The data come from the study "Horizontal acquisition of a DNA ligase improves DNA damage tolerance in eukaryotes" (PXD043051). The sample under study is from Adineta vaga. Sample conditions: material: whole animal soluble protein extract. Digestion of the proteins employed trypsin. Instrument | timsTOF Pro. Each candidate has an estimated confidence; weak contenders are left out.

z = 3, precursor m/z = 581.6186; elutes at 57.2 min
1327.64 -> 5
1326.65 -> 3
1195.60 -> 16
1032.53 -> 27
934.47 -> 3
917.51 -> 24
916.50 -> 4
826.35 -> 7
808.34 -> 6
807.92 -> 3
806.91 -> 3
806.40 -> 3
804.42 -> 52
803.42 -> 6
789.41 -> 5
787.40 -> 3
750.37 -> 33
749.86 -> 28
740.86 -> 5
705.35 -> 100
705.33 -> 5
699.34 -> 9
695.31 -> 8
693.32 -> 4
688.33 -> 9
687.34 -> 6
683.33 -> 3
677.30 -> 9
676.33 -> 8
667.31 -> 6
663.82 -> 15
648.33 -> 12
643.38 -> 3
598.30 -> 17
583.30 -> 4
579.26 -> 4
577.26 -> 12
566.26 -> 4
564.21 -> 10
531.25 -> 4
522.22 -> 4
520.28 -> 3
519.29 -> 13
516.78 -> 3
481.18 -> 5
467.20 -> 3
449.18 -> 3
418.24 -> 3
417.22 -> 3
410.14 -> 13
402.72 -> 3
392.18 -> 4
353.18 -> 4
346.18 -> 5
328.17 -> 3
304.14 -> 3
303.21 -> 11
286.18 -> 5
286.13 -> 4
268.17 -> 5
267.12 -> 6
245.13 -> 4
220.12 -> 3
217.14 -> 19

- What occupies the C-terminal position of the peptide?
  Lysine, symbol K.

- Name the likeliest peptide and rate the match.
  {"MITAMYDLVGETDRK": "99%"}

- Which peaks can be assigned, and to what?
  a2: 217.14
b2: 245.13
int(ITA-H2O): 268.17
int(ITA): 286.18
y2: 303.21
b3-H2O: 328.17
b3: 346.18
y6(2+): 353.18
int(YDL): 392.18
int(MYD): 410.14
b4: 417.22
y3: 418.24
int(TAMY): 467.20
int(AMYD): 481.18
y9(2+): 516.78
y4: 519.29
y10(2+): 598.30
y5: 648.33
y11(2+): 663.82
y6-H2O: 687.34
y6-NH3: 688.33
y12(2+): 699.34
y6: 705.35
y13-H2O(2+): 740.86
y13(2+): 749.86
y13(2+) iso1: 750.37
y7-NH3: 787.40
y7: 804.42
y14(2+): 806.40
y14(2+) iso1: 806.91
b7-H2O: 808.34
b7: 826.35
y8: 917.51
y9: 1032.53
y10: 1195.60
y11: 1326.65

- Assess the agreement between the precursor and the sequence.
  Calculation gives m/z 581.6199, hence an error of -2.2 ppm.

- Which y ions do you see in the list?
  y2, y3, y4, y5, y6, y7, y8, y9, y10, y11, y12, y13 and y14.

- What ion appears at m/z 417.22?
  The annotation at m/z 417.22 is b4, which stands for the first 4 residues (MITA), charge 1+.

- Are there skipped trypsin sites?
  1 missed, following R14.